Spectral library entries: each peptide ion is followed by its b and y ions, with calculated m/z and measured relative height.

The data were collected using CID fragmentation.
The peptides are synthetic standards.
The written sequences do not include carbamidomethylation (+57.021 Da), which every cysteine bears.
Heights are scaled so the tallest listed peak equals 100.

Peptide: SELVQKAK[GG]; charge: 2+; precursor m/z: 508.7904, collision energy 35
217.082 : 36.0 = b2
261.156 : 28.0 = y1
294.677 : 2.0 = y4²⁺
330.166 : 61.0 = b3
332.193 : 18.0 = y2
343.198 : 2.0 = b6²⁺
344.211 : 9.0 = y5²⁺
378.716 : 3.0 = b7²⁺
400.753 : 66.0 = y6²⁺
429.234 : 48.0 = b4
460.288 : 43.0 = y3
465.274 : 7.0 = y7²⁺
557.293 : 13.0 = b5
588.346 : 100.0 = y4
685.388 : 8.0 = b6
687.415 : 64.0 = y5
756.425 : 33.0 = b7
800.499 : 36.0 = y6

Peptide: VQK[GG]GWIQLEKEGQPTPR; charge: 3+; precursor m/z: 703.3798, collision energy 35
228.134 : 4.0 = b2
272.172 : 2.0 = y2
357.190 : 1.0 = b5²⁺
456.749 : 4.0 = y8²⁺
470.272 : 29.0 = y4
477.761 : 2.0 = b7²⁺
521.270 : 2.0 = y9²⁺
527.294 : 2.0 = b4
534.303 : 1.0 = b8²⁺
577.812 : 6.0 = y10²⁺
598.331 : 3.0 = y5
598.825 : 7.0 = b9²⁺
641.841 : 75.0 = y11²⁺
655.352 : 12.0 = y6
662.872 : 4.0 = b10²⁺
713.373 : 2.0 = b5
727.394 : 6.0 = b11²⁺
755.904 : 2.0 = b12²⁺
784.395 : 9.0 = y7
791.423 : 7.0 = y13²⁺
819.934 : 73.0 = y14²⁺
826.457 : 4.0 = b6
868.460 : 3.0 = b14²⁺
912.490 : 7.0 = y8
918.984 : 3.0 = b15²⁺
941.003 : 100.0 = y15²⁺
954.516 : 9.0 = b7
967.510 : 4.0 = b16²⁺
1005.032 : 1.0 = y16²⁺
1041.532 : 4.0 = y9
1067.600 : 2.0 = b8
1154.616 : 1.0 = y10
1196.642 : 3.0 = b9

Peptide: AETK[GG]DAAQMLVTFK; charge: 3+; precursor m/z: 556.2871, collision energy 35
201.087 : 14.0 = b2
294.181 : 6.0 = y2
302.135 : 4.0 = b3
304.194 : 2.0 = y5²⁺
365.672 : 1.0 = b6²⁺
369.715 : 9.0 = y6²⁺
395.229 : 30.0 = y3
401.190 : 12.0 = b7²⁺
433.744 : 27.0 = y7²⁺
465.220 : 26.0 = b8²⁺
469.262 : 6.0 = y8²⁺
494.297 : 42.0 = y4
504.781 : 2.0 = y9²⁺
530.740 : 22.0 = b9²⁺
544.273 : 57.0 = b4
562.294 : 1.0 = y10²⁺
587.282 : 20.0 = b10²⁺
607.381 : 48.0 = y5
636.816 : 14.0 = b11²⁺
659.299 : 4.0 = b5
683.363 : 17.0 = y11²⁺
687.340 : 6.0 = b12²⁺
730.337 : 7.0 = b6
733.887 : 100.0 = y12²⁺
738.422 : 53.0 = y6
760.874 : 2.0 = b13²⁺
798.409 : 3.0 = y13²⁺
801.374 : 13.0 = b7
866.480 : 18.0 = y7
929.432 : 6.0 = b8
937.518 : 2.0 = y8
1060.473 : 1.0 = b9

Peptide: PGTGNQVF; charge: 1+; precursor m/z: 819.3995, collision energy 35
256.129 : 2.0 = b3
313.151 : 3.0 = b4
427.194 : 19.0 = b5
507.256 : 1.0 = y4
555.252 : 31.0 = b6
654.321 : 100.0 = b7
665.325 : 4.0 = y6
722.347 : 4.0 = y7

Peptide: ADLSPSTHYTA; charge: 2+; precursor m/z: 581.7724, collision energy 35
187.071 : 3.0 = b2
191.103 : 3.0 = y2
300.155 : 11.0 = b3
354.166 : 1.0 = y3
387.187 : 38.0 = b4
388.682 : 12.0 = y7²⁺
432.198 : 3.0 = y8²⁺
484.240 : 5.0 = b5
486.725 : 2.0 = b9²⁺
488.740 : 40.0 = y9²⁺
491.225 : 4.0 = y4
537.249 : 96.0 = b10²⁺
546.254 : 11.0 = y10²⁺
571.272 : 2.0 = b6
592.273 : 2.0 = y5
672.320 : 3.0 = b7
679.305 : 4.0 = y6
776.357 : 100.0 = y7
809.379 : 3.0 = b8
863.389 : 46.0 = y8
972.442 : 9.0 = b9
976.473 : 6.0 = y9
1073.490 : 3.0 = b10

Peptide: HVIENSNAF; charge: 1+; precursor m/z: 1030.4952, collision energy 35
350.219 : 5.0 = b3
438.198 : 2.0 = y4
479.261 : 12.0 = b4
552.241 : 2.0 = y5
593.304 : 16.0 = b5
680.336 : 19.0 = b6
681.284 : 3.0 = y6
794.379 : 36.0 = b7
865.416 : 100.0 = b8

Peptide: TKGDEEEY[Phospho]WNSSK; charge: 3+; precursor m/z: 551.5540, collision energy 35
218.114 : 3.0 = y4²⁺
230.150 : 26.0 = b2
234.145 : 8.0 = y2
266.124 : 3.0 = b5²⁺
287.171 : 4.0 = b3
311.153 : 15.0 = y5²⁺
321.177 : 35.0 = y3
330.645 : 10.0 = b6²⁺
395.167 : 48.0 = b7²⁺
402.198 : 21.0 = b4
432.668 : 72.0 = y6²⁺
435.220 : 68.0 = y4
497.189 : 75.0 = y7²⁺
516.682 : 100.0 = b8²⁺
531.241 : 37.0 = b5
561.711 : 5.0 = y8²⁺
609.721 : 21.0 = b9²⁺
621.299 : 98.0 = y5
626.232 : 10.0 = y9²⁺
660.284 : 53.0 = b6
666.743 : 14.0 = b10²⁺
683.745 : 6.0 = y10²⁺
710.259 : 23.0 = b11²⁺
712.256 : 56.0 = y11²⁺
753.775 : 14.0 = b12²⁺
776.304 : 7.0 = y12²⁺
789.326 : 35.0 = b7
864.329 : 76.0 = y6
993.371 : 13.0 = y7
1032.356 : 27.0 = b8
1122.414 : 1.0 = y8
1218.435 : 1.0 = b9

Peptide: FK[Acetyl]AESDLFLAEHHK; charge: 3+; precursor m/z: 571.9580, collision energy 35
284.172 : 2.0 = y2
318.181 : 16.0 = b2
367.701 : 2.0 = y6²⁺
389.218 : 4.0 = b3
421.231 : 3.0 = y3
441.235 : 3.0 = y7²⁺
490.740 : 3.0 = b8²⁺
497.777 : 4.0 = y8²⁺
518.261 : 2.0 = b4
547.282 : 2.0 = b9²⁺
550.273 : 3.0 = y4
598.807 : 4.0 = y10²⁺
621.310 : 9.0 = y5
663.328 : 11.0 = y11²⁺
698.846 : 100.0 = y12²⁺
715.851 : 4.0 = b12²⁺
720.320 : 3.0 = b6
734.394 : 6.0 = y6
783.899 : 11.0 = y13²⁺
833.404 : 6.0 = b7
881.463 : 2.0 = y7
980.472 : 4.0 = b8

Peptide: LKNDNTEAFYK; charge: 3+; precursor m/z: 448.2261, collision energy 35
147.113 : 4.0 = y1
229.126 : 1.0 = y3²⁺
236.132 : 1.0 = b4²⁺
242.186 : 5.0 = b2
293.153 : 3.0 = b5²⁺
310.176 : 8.0 = y2
356.229 : 2.0 = b3
408.198 : 14.0 = b7²⁺
436.711 : 100.0 = y7²⁺
457.245 : 17.0 = y3
471.256 : 4.0 = b4
494.225 : 2.0 = y8²⁺
528.282 : 70.0 = y4
551.246 : 4.0 = y9²⁺
585.299 : 12.0 = b5
598.783 : 3.0 = b10²⁺
615.293 : 17.0 = y10²⁺
657.324 : 29.0 = y5
686.347 : 4.0 = b6
758.372 : 6.0 = y6
815.389 : 1.0 = b7

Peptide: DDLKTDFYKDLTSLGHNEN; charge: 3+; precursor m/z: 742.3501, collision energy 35
262.103 : 1.6 = y2
342.159 : 3.1 = y6²⁺
344.145 : 4.7 = b3
344.661 : 3.1 = b6²⁺
376.146 : 4.7 = y3
436.199 : 3.1 = y8²⁺
472.240 : 4.7 = b4
492.741 : 3.1 = y9²⁺
513.205 : 7.8 = y4
550.254 : 1.6 = y10²⁺
563.774 : 7.8 = b9²⁺
570.227 : 29.7 = y5
573.288 : 6.2 = b5
614.302 : 12.5 = y11²⁺
621.288 : 37.5 = b10²⁺
677.830 : 31.3 = b11²⁺
683.311 : 32.8 = y6
688.315 : 31.3 = b6
695.833 : 7.8 = y12²⁺
728.354 : 15.6 = b12²⁺
769.368 : 21.9 = y13²⁺
770.343 : 32.8 = y7
771.870 : 18.8 = b13²⁺
826.881 : 14.1 = y14²⁺
828.412 : 18.8 = b14²⁺
835.383 : 14.1 = b7
856.923 : 7.8 = b15²⁺
871.390 : 31.3 = y8
877.405 : 46.9 = y15²⁺
925.452 : 62.5 = b16²⁺
941.453 : 10.9 = y16²⁺
982.473 : 34.4 = b17²⁺
984.474 : 26.6 = y9
997.995 : 12.5 = y17²⁺
998.447 : 100.0 = b8
1046.995 : 65.6 = b18²⁺
1055.508 : 6.2 = y18²⁺
1099.501 : 15.6 = y10
1126.542 : 6.2 = b9
1227.596 : 3.1 = y11
1241.568 : 3.1 = b10

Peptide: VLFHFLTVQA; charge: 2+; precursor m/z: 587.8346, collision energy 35
213.160 : 1.0 = b2
218.114 : 12.0 = y2
317.182 : 4.0 = y3
418.230 : 7.0 = y4
429.747 : 2.0 = b7²⁺
479.281 : 9.0 = b8²⁺
497.287 : 2.0 = b4
531.314 : 2.0 = y5
543.311 : 100.0 = b9²⁺
644.355 : 1.0 = b5
678.382 : 2.0 = y6
757.440 : 29.0 = b6
815.441 : 2.0 = y7
858.487 : 18.0 = b7
957.556 : 40.0 = b8
962.509 : 3.0 = y8